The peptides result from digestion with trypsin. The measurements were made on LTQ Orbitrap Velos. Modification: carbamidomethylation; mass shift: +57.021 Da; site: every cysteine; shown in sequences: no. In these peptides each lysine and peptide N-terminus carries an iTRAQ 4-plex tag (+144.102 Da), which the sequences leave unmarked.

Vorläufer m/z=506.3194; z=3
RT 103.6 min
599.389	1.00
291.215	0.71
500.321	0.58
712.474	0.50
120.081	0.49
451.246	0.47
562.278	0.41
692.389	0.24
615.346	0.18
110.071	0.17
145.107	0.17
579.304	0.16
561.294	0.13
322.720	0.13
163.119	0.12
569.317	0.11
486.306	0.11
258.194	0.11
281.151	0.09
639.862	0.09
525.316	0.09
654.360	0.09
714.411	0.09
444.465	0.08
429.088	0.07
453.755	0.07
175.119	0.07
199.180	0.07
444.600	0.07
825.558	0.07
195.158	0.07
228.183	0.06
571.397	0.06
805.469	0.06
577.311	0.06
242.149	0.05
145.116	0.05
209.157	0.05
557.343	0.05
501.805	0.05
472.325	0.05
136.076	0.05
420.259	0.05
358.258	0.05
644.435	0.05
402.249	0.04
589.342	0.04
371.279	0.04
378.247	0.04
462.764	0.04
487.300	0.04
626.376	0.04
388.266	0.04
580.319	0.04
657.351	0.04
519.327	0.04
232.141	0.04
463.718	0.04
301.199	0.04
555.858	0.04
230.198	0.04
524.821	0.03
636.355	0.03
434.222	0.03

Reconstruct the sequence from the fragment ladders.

For the precursor at m/z 506.3194 in charge state 3+, the neutral mass is 1515.936 Da.

y series, C-terminal end first, starting from the mass of water plus a proton (19.018):
y1 291.215: +272.197 = K(+144.10)
y2 451.246: +160.031 = C(+57.02)
y3 579.304: +128.058 = Q
y4 692.389: +113.085 = L/I
y5 805.469: +113.080 = L/I
The last y ion falls 711.47 short of MH+, which corresponds to residues left unassigned

b series, read from the N-terminus, starting from a proton (1.007):
b1 258.194: +257.187 = L/I with the terminal +144.10
b2 371.279: +113.085 = L/I
b3 500.321: +129.042 = E
b4 599.389: +99.068 = V
b5 712.474: +113.085 = L/I
b6 825.558: +113.084 = L/I

Matched to LLEVIILQCK, 1515.930 Da calc. The ladders do not distinguish L from I.

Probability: 99%
Peak annotations: 599.389 [b4], 291.215 [y1], 500.321 [b3], 712.474 [b5], 451.246 [y2], 562.278 [y3-NH3], 692.389 [y4], 579.304 [y3], 561.294 [y3-H2O], 258.194 [b1], 825.558 [b6], 571.397 [a4], 805.469 [y5], 242.149 [int(LQ)], 472.325 [a3], 371.279 [b2], 230.198 [a1], 434.222 [y2-NH3]